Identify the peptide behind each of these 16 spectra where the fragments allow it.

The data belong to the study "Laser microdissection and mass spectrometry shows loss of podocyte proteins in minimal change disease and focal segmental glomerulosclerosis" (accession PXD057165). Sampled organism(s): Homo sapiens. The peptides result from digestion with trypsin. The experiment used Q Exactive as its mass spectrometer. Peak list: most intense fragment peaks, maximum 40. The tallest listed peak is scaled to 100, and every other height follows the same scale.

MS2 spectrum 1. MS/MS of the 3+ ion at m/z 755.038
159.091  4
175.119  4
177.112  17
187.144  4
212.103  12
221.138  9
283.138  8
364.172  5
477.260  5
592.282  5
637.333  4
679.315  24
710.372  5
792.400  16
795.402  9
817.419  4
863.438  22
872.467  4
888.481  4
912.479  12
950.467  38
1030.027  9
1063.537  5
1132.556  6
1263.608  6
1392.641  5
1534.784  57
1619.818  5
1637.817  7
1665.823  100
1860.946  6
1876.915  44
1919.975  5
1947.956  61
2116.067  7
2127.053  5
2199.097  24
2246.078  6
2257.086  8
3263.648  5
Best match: M(+15.99)GPTELLIEMEDWKGDK(+27.99)VK
Est. probability: 0.25
Other candidates: M(+15.99)GPTELLIEMEDWK(+27.99)GDKVK, probability 0.10
Too few site-determining ions to place the modification firmly.
Observed mass: 2262.092 Da
Peak assignments, assuming the first: 1132.556 y9 | 1263.608 y10 +M | 1392.641 y11 +E | 1860.946 y15 | 1030.027 y17++ +PT | 2116.067 y18 +G | 159.091 immonium W

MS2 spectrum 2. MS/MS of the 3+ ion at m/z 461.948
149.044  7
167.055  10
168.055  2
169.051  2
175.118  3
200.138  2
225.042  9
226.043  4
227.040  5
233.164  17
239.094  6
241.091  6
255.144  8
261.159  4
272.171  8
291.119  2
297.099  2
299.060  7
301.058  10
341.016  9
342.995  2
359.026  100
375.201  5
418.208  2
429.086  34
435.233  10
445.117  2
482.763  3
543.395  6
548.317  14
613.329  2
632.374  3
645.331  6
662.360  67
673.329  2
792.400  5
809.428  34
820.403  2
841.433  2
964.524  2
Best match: none found
Observed mass: 1382.822 Da

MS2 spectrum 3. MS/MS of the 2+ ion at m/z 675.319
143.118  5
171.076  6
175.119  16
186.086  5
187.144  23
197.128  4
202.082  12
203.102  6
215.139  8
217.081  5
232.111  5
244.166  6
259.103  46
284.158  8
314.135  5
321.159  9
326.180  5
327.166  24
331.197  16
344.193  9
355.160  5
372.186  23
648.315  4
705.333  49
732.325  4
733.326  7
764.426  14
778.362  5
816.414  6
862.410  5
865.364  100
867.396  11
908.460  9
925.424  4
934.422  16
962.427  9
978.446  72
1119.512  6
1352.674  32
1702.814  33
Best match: SNGLIC(+57.02)GGNGVC(+71.04)K
Est. probability: 0.75
Observed mass: 1348.623 Da
Peak assignments: 321.159 y2 +C(+71.04)K | 648.315 y6 | 705.333 y7 +G | 865.364 y8 +C(+57.02) | 978.446 y9 +I | 202.082 b2 +SN | 259.103 b3 +G | 372.186 b4 +L | 355.160 b4-NH3 | 344.193 a4

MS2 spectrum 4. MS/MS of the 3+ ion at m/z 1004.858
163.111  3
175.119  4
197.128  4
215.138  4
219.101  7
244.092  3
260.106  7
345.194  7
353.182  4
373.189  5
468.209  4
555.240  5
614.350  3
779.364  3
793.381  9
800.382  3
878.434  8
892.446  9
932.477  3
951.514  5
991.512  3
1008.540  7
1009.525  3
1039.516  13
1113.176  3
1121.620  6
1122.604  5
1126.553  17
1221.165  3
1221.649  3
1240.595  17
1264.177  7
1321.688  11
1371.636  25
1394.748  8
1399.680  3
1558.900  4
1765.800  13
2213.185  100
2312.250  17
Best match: EIQDSQVPLEKETLKSLGEEIQESLK(+42.01)
Est. probability: 0.15
Other candidates: EIQDSQVPLEKETLK(+42.01)SLGEEIQESLK, probability 0.05; EIQDSQVPLEK(+42.01)ETLKSLGEEIQESLK, probability 0.05
Too few site-determining ions to place the modification firmly.
Observed mass: 3011.552 Da
Peak assignments, assuming the first: 2213.185 y19 | 2312.250 y20 +V | 1264.177 y22++ +SQ | 1321.688 y23++ +D | 800.382 b7 | 353.182 b3-H2O | 468.209 b4-H2O | 555.240 b5-H2O | 215.138 a2 | 197.128 internal VP | 244.092 internal QD

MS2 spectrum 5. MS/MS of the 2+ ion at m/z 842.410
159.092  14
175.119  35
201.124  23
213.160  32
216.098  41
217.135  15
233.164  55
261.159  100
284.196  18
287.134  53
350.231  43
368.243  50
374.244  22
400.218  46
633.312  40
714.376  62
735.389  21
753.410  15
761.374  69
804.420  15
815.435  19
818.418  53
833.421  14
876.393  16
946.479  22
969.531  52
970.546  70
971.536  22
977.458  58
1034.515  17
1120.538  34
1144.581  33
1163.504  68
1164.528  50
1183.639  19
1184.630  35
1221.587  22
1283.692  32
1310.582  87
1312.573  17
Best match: FLLFGETN(+0.98)QGC(+57.02)QIR
Est. probability: 0.98
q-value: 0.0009; Observed mass: 1682.805 Da
Peak assignments: 175.119 y1 +R | 633.312 y5 | 761.374 y6 +Q | 876.393 y7 +N(+0.98) | 977.458 y8 +T | 1163.504 y10 +GE | 1310.582 y11 +F | 261.159 b2 +FL | 374.244 b3 +L | 233.164 a2 | 833.421 parent-H2O++

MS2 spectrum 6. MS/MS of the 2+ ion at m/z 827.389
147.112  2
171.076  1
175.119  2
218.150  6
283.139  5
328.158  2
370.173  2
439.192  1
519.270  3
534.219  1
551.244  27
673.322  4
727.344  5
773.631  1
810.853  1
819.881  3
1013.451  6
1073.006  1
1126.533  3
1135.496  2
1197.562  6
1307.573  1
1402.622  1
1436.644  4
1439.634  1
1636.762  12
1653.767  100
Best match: EAQQALGSAAADATEAK with a sodium ion in place of a proton (+21.982 Da); the site is not settled
Est. probability: 0.90
Observed mass: 1652.763 Da
Peak assignments: 147.112 y1 +K | 218.150 y2 +A | 519.270 y5 +ATE | 1013.451 y11 | 1126.533 y12 +L | 1197.562 y13 +A | 727.344 y15++ +QQ | 1135.496 b12 | 1307.573 b14 +AT | 1436.644 b15 +E | 439.192 b4-H2O | 1653.767 parent

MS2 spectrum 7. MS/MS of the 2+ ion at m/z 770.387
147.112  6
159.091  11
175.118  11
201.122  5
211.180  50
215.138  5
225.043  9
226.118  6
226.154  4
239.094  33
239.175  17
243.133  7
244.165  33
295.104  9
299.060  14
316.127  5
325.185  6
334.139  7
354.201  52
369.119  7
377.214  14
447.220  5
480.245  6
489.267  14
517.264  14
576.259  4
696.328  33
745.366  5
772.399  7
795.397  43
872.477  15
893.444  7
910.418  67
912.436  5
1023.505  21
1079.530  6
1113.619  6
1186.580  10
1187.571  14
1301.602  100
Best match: (+26.02)-LVDYLDVGFDTTR
Est. probability: 0.85
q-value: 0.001; Observed mass: 1538.759 Da
Peak assignments: 175.118 y1 +R | 377.214 y3 +TT | 696.328 y6 +GFD | 795.397 y7 +V | 910.418 y8 +D | 1023.505 y9 +L | 1186.580 y10 +Y | 1301.602 y11 +D | 239.175 b2 +(+26.02)-LV | 354.201 b3 +D | 517.264 b4 +Y | 211.180 a2 | 489.267 a4

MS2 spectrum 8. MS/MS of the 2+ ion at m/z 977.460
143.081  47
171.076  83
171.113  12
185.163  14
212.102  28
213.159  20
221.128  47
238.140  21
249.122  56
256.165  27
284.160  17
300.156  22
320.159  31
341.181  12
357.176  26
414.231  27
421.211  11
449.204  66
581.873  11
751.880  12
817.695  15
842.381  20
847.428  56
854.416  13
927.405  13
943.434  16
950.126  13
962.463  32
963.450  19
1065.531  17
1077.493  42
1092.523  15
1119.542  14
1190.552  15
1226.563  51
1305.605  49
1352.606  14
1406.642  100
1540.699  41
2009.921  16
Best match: TFAEVTDLDN(+0.98)EVNNMLK
Est. probability: 0.80
Other candidates: TFAEVTDLDNEVNN(+0.98)MLK, probability 0.10; TFAEVTDLDNEVN(+0.98)NMLK, probability 0.05
Too few site-determining ions to place the modification firmly.
Observed mass: 1952.905 Da
Peak assignments, assuming the first: 847.428 y7 | 962.463 y8 +N(+0.98) | 1077.493 y9 +D | 1190.552 y10 +L | 1305.605 y11 +D | 1406.642 y12 +T | 249.122 b2 +TF | 320.159 b3 +A | 449.204 b4 +E | 221.128 a2 | 300.156 internal AEV

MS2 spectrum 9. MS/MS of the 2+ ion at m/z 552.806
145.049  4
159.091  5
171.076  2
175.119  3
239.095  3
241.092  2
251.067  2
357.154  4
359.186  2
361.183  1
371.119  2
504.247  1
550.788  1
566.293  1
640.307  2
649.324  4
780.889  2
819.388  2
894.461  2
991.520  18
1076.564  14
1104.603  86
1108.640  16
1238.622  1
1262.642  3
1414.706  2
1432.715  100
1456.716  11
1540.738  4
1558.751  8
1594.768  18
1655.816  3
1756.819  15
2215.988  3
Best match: LPAK(+14.02)DVYER
Est. probability: 0.35
Other candidates: LPAKD(+14.02)VYER, probability 0.05
Too few site-determining ions to place the modification firmly.
Observed mass: 1103.597 Da
Peak assignments, assuming the first: 175.119 y1 +R | 566.293 y4 +VYE | 894.461 y7 +AK(+14.02)D | 991.520 y8 +P | 1104.603 parent

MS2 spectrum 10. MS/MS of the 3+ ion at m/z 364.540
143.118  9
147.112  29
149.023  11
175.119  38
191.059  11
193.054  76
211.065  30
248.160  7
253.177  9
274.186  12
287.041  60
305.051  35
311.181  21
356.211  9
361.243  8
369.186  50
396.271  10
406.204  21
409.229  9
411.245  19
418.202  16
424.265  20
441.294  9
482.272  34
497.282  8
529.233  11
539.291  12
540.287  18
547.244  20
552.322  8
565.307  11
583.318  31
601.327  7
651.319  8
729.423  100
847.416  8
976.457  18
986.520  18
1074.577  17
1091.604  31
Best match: (+57.02)-RPLQEHVR
Est. probability: 0.60
Observed mass: 1090.598 Da
Peak assignments: 175.119 y1 +R | 274.186 y2 +V | 411.245 y3 +H | 540.287 y4 +E | 311.181 b2 +(+57.02)-RP | 424.265 b3 +L | 552.322 b4 +Q | 651.319 y5-NH3 | 396.271 a3 | 1091.604 parent

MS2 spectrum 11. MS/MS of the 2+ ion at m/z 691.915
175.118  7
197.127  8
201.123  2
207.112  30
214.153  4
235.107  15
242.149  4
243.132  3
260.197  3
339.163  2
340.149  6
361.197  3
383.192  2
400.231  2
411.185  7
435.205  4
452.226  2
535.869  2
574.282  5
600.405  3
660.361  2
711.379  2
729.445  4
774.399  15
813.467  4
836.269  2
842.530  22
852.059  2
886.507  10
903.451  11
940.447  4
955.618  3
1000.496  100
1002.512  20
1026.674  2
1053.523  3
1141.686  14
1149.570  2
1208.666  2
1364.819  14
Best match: QLDALLEALK(+27.99)LK
Est. probability: 0.65
Other candidates: QLDALLEALKLK(+27.99), probability 0.20
Too few site-determining ions to place the modification firmly.
Observed mass: 1381.815 Da
Peak assignments, assuming the first: 260.197 y2 +LK | 600.405 y5 +ALK(+27.99) | 729.445 y6 +E | 842.530 y7 +L | 955.618 y8 +L | 1026.674 y9 +A | 1141.686 y10 +D | 242.149 b2 +QL | 339.163 b3-H2O | 340.149 b3-NH3 | 411.185 b4-NH3 | 214.153 a2

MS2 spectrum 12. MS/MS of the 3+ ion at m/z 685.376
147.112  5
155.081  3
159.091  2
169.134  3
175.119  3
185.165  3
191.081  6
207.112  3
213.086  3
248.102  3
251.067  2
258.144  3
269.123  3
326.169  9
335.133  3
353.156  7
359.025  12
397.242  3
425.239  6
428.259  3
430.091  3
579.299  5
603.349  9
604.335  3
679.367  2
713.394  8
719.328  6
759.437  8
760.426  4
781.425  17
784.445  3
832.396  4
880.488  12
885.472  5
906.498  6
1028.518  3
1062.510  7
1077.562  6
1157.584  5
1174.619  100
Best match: MKPVPDLVPGNFK(+27.99)SQLQK
Est. probability: 0.40
Observed mass: 2053.106 Da
Peak assignments: 147.112 y1 +K | 603.349 y5 | 759.437 y6 +K(+27.99) | 906.498 y7 +F | 1077.562 y9 +GN | 1174.619 y10 +P | 781.425 b7 | 880.488 b8 +V | 258.144 y2-NH3 | 1157.584 y10-NH3 | 579.299 y10-NH3++ | 679.367 parent-H2O+++ | 155.081 internal PG | 213.086 internal PD | 269.123 internal PGN | 326.169 internal PDL | 425.239 internal VPDL

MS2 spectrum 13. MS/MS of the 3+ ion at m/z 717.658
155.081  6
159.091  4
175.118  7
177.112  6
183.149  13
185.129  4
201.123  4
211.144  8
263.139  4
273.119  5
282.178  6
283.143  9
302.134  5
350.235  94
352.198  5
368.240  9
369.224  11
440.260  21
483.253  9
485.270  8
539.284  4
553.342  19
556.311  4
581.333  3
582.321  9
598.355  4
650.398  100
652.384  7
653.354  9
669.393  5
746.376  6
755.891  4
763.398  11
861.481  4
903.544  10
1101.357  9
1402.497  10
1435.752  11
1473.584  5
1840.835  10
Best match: YFSYDC(+57.02)GADFPGVPLAPPR plus a sodium ion in place of a proton (+21.982 Da), site not determined
Est. probability: 0.90
Observed mass: 2149.952 Da
Peak assignments: 175.118 y1 +R | 369.224 y3 +PP | 440.260 y4 +A | 553.342 y5 +L | 650.398 y6 +P | 903.544 y9 +PGV | 1840.835 y17 | 1101.357 b9 | 1402.497 b12 +FPG | 352.198 y3-NH3 | 283.143 a2 | 155.081 internal PG | 183.149 internal PL-CO | 185.129 internal LA | 211.144 internal PL

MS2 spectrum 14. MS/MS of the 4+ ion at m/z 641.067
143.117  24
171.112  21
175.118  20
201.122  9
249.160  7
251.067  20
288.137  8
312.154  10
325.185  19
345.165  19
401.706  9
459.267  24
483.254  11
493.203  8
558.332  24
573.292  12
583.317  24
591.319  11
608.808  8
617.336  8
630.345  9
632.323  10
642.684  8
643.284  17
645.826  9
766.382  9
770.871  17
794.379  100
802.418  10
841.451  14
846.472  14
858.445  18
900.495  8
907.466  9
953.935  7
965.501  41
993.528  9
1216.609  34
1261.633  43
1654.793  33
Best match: TRPEFYLNSYM(+15.99)N(+0.98)KQDVVNAVR
Est. probability: 0.85
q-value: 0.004; Observed mass: 2560.239 Da
Peak assignments: 175.118 y1 +R | 459.267 y4 +NAV | 558.332 y5 +V | 900.495 y8 +QDV | 645.826 y11++ +M(+15.99)N(+0.98)K | 770.871 y13++ +SY | 1654.793 y14 +N | 794.379 b6 | 907.466 b7 +L | 766.382 a6

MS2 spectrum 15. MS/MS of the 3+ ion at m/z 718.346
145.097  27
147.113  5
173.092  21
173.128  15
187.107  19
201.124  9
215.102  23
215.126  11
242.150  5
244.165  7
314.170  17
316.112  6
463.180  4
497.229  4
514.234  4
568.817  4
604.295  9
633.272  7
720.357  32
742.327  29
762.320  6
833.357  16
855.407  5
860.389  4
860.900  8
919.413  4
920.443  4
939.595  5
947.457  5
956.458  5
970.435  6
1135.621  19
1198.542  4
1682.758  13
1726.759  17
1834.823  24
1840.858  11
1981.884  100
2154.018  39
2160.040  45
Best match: DVVLSIVNDLTIAESNC(+57.02)PR with a calcium ion in place of two protons (+37.947 Da); the site is not settled
Est. probability: 0.40
Observed mass: 2152.016 Da
Peak assignments: 633.272 y5 | 762.320 y6 +E | 833.357 y7 +A | 1726.759 y15 | 920.443 y16++ +L | 215.102 b2 +DV | 314.170 b3 +V | 187.107 a2

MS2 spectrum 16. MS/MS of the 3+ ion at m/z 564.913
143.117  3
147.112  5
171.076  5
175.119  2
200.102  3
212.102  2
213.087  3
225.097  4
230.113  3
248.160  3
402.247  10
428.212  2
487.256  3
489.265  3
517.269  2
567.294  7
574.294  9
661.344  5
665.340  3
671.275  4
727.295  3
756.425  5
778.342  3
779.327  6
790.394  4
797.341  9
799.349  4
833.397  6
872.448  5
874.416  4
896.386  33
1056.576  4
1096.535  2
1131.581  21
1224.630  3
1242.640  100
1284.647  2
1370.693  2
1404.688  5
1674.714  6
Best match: unknown
Observed mass: 1691.717 Da